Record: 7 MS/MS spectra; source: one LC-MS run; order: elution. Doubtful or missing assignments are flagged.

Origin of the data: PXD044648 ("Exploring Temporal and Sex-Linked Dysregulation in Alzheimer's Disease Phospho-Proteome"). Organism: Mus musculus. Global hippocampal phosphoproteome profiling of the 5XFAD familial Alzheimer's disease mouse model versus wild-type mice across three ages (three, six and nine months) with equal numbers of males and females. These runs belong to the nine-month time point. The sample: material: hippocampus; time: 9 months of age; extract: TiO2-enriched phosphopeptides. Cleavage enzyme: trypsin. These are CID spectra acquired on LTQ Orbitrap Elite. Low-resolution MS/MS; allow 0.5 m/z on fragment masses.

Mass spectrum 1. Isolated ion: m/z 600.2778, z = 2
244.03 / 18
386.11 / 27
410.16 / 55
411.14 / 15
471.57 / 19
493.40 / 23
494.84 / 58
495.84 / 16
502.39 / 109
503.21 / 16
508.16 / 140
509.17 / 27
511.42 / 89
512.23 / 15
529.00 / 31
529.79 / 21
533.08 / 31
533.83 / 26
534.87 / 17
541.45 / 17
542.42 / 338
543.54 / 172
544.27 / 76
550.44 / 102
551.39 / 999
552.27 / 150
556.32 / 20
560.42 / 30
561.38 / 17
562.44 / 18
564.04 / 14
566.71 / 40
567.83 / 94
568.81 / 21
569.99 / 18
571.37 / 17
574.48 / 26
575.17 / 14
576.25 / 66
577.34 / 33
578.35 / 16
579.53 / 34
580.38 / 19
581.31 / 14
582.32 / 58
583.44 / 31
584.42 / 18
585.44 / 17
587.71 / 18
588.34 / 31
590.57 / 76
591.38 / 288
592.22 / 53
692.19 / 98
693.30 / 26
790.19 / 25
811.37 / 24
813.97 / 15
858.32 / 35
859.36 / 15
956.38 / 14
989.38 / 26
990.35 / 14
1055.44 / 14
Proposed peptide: IPAKTT(+79.97)PS(+79.97)PK
Posterior probability: 90%
Also possible: IPAKT(+79.97)TPS(+79.97)PK (5%)
Too few site-determining ions to place the modification firmly.
Marked peaks for the leading candidate:
b_5-H2O: 493.40
y_9-H3PO4++: 494.84
y_4: 508.16
y_4 M+1: 509.17
b_5: 511.42
b_5 M+1: 512.23
prec-H3PO4++: 551.39
prec-H2O++: 591.38
b_6 or y_6-H3PO4: 692.19
y_6: 790.19
b_8-H3PO4: 858.32
b_8-H3PO4 M+1: 859.36
y_8: 989.38
y_8 M+1: 990.35

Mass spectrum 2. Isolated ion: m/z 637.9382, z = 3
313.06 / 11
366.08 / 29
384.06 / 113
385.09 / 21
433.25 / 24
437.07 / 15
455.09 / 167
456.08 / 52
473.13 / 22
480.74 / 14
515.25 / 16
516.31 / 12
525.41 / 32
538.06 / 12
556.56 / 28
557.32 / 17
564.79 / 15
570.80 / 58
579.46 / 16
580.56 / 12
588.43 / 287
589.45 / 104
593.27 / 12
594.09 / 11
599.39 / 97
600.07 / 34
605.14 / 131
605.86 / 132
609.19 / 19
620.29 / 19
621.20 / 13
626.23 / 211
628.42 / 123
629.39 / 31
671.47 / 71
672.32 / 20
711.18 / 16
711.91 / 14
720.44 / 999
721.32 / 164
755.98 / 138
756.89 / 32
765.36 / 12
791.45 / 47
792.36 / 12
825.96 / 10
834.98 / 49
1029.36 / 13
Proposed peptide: ENSAAPS(+79.97)PGRPQSAS(+79.97)PAK
Posterior probability: 90%
Marked peaks:
y_8++: 433.25
b_5-H2O or y_5-H3PO4: 455.09
b_5: 473.13
y_11++: 588.43
y_13++: 720.44
y_14++: 755.98
y_15++: 791.45

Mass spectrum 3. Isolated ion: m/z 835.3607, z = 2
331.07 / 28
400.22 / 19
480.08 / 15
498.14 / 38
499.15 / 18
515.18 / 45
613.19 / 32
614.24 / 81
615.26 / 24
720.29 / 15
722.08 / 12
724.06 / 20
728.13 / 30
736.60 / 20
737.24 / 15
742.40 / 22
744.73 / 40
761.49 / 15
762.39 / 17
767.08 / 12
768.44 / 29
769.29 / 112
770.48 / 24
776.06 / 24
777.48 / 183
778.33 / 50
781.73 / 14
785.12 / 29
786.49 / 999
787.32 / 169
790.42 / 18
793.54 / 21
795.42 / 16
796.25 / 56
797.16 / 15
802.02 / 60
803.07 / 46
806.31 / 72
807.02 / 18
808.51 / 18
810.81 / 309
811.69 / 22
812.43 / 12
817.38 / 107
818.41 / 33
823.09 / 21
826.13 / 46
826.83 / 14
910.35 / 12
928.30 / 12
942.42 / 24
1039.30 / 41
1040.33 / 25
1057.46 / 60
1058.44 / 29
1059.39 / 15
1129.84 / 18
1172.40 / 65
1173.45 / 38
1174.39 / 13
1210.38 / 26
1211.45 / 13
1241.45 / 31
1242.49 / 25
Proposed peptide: unassigned

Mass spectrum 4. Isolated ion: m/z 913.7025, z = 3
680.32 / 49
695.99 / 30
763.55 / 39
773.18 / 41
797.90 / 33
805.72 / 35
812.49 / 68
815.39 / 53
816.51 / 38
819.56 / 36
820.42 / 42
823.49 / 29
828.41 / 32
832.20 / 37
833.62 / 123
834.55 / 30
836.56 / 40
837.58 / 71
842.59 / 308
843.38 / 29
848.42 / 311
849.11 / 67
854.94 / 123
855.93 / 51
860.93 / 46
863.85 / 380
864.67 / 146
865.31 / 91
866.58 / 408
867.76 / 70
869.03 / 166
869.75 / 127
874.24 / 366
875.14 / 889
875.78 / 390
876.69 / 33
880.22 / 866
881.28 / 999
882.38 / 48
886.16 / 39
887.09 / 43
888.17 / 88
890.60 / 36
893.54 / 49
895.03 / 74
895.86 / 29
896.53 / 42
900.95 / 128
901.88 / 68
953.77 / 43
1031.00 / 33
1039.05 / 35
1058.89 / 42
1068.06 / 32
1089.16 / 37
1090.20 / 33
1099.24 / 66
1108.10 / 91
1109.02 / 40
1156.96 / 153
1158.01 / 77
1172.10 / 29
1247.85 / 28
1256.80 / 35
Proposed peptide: NLAKPGVTSTS(+79.97)DS(+79.97)EDEDDQEGEKK
Posterior probability: 30%
Also possible: NLAKPGVTS(+79.97)TSDS(+79.97)EDEDDQEGEKK (15%); NLAKPGVT(+79.97)STSDS(+79.97)EDEDDQEGEKK (10%); NLAKPGVT(+79.97)S(+79.97)TSDSEDEDDQEGEKK (10%); something unlisted (35%)
Too few site-determining ions to place the modification firmly.
Marked peaks for the leading candidate:
b_7: 680.32
y_7: 833.62
y_7 M+1: 834.55
b_23+++: 865.31
y_23+++: 875.78
prec-H3PO4+++: 881.28
y_20-H3PO4++ or y_19++: 1108.10
y_20++: 1156.96

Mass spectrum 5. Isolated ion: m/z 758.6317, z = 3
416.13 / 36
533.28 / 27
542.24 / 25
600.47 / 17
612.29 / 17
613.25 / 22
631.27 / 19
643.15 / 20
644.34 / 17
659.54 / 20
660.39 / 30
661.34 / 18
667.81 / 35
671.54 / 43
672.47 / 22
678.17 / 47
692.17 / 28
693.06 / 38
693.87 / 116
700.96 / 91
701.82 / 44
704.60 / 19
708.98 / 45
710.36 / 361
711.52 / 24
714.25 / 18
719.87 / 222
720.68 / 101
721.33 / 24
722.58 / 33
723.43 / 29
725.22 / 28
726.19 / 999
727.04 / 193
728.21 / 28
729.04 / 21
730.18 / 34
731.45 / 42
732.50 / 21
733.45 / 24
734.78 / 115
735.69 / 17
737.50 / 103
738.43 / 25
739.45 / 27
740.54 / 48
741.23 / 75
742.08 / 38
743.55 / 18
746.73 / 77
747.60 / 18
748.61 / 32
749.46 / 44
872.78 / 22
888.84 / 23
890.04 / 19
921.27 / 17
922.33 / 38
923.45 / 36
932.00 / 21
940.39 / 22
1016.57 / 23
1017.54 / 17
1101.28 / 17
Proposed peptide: LEAVSHTSDM(+15.99)HC(+57.02)GYGDS(+79.97)PSK
Posterior probability: 90%
Also possible: LEAVSHTSDM(+15.99)HC(+57.02)GYGDSPS(+79.97)K (5%)
Too few site-determining ions to place the modification firmly.
Marked peaks for the leading candidate:
y_5: 613.25
y_11++: 667.81
b_19+++ or a_7: 710.36
y_13-H3PO4++: 719.87
y_12++: 725.22
prec-H3PO4+++: 726.19
b_16++: 888.84
b_9: 940.39
y_18++: 1016.57

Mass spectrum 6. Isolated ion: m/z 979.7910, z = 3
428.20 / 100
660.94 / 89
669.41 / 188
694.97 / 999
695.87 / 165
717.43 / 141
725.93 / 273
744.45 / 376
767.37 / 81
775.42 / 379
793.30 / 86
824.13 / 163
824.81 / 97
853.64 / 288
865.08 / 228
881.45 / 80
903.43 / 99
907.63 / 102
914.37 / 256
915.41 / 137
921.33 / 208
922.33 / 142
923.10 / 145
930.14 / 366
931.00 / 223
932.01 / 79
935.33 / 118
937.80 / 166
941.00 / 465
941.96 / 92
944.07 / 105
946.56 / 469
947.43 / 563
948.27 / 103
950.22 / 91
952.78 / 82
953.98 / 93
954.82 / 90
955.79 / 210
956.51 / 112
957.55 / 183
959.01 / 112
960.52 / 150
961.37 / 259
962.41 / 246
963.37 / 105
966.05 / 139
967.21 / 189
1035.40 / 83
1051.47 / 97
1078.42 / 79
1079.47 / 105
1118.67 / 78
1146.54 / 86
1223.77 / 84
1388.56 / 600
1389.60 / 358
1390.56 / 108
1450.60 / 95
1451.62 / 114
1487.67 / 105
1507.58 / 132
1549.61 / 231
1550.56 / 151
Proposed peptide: QVS(+79.97)VTNDGSQLGALVPSEC(+57.02)GDLSDPALK
Posterior probability: 55%
Also possible: QVSVT(+79.97)NDGSQLGALVPSEC(+57.02)GDLSDPALK (25%); something unlisted (20%)
Too few site-determining ions to place the modification firmly.
Marked peaks for the leading candidate:
y_4: 428.20
y_13++: 694.97
b_14++: 725.93
y_14++: 744.45
b_15++: 775.42
b_7 or b_16++: 824.13
y_17++: 865.08
b_8: 881.45
y_18++: 921.33
prec-H3PO4+++: 947.43
b_9-H2O: 950.22
b_10-H2O: 1078.42
y_13: 1388.56
y_13 M+1: 1389.60
b_14: 1450.60
b_15-H3PO4: 1451.62
y_14: 1487.67
b_15: 1549.61
b_15 M+1: 1550.56

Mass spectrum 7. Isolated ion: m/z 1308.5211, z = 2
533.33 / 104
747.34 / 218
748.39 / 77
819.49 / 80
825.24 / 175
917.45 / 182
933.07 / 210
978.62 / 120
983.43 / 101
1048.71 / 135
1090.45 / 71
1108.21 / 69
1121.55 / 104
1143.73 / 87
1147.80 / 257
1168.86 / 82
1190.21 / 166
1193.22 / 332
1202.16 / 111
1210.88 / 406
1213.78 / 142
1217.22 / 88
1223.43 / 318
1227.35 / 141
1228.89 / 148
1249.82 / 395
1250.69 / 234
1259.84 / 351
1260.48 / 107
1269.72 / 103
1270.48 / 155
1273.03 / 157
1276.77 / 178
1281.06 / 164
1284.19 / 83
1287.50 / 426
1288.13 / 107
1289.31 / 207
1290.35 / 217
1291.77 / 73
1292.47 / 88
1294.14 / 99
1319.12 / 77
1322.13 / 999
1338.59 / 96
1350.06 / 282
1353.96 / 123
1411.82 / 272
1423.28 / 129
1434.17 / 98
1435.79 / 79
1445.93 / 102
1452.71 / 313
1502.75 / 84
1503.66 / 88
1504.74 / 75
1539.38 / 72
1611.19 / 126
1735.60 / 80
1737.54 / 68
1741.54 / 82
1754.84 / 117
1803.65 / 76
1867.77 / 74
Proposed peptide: YVEDTDGS(+79.97)S(+79.97)PEDLMAVLTGAEEK
Posterior probability: 65%
Also possible: YVEDT(+79.97)DGSS(+79.97)PEDLMAVLTGAEEK (20%); YVEDT(+79.97)DGS(+79.97)SPEDLMAVLTGAEEK (5%)
Too few site-determining ions to place the modification firmly.
Marked peaks for the leading candidate:
y_5: 533.33
y_7: 747.34
y_7 M+1: 748.39
y_9: 917.45
y_10: 1048.71
b_10-H2O: 1193.22
prec-H3PO4++: 1259.84
y_12: 1276.77
y_14: 1502.75
y_14 M+1: 1503.66